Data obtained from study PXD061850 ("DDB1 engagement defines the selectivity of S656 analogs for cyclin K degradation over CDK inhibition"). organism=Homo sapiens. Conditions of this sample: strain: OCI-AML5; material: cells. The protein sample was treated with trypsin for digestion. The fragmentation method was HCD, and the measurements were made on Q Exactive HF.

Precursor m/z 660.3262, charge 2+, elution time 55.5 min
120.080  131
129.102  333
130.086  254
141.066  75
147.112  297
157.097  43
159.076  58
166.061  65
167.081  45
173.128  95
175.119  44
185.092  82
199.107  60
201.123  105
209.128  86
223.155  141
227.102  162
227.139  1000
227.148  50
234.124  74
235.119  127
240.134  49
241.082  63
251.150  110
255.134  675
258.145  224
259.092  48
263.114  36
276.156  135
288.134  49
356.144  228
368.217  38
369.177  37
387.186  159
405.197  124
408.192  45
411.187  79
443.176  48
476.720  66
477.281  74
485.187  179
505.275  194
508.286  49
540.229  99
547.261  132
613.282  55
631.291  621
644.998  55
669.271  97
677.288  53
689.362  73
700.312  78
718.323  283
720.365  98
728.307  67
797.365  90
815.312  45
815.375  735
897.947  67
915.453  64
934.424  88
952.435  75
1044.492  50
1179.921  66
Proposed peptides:
- [Delta:H(2)C(2)]-DLLHPSPEEEK - 90%
Calculated monoisotopic mass: 1318.6405 Da | Error: -2.0 ppm | Matched intensity: 82% | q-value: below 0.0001 | From protein: Small ribosomal subunit protein eS27 (RPS27, P42677) | Protein positions: 6-16 | Taxon: Homo sapiens
Peaks accounted for: 147.112 -> y1, 276.156 -> y2, 405.197 -> y3, 631.291 -> y5, 718.323 -> y6, 815.375 -> y7, 408.192 -> y7^2, 952.435 -> y8, 476.720 -> y8^2, 255.134 -> b2, 368.217 -> b3, 505.275 -> b4, 689.362 -> b6, 915.453 -> b8, 1044.492 -> b9, 129.102 -> y1-18, 130.086 -> y1-17, 258.145 -> y2-18, 387.186 -> y3-18, 613.282 -> y5-18, 700.312 -> y6-18, 797.365 -> y7-18, 934.424 -> y8-18, 227.139 -> a2, 477.281 -> a4, 157.097 -> internal PS-28, 167.081 -> internal PS-18, 185.092 -> internal PS, 199.107 -> internal PE-28, 223.155 -> internal LH-28, 227.102 -> internal PE, 235.119 -> internal HP, 241.082 -> internal EE-18, 251.150 -> internal LH, 259.092 -> internal EE, 356.144 -> internal PEE, 411.187 -> internal PSPE, 443.176 -> internal SPEE, 485.187 -> internal PEEE, 540.229 -> internal PSPEE, 669.271 -> internal PSPEEE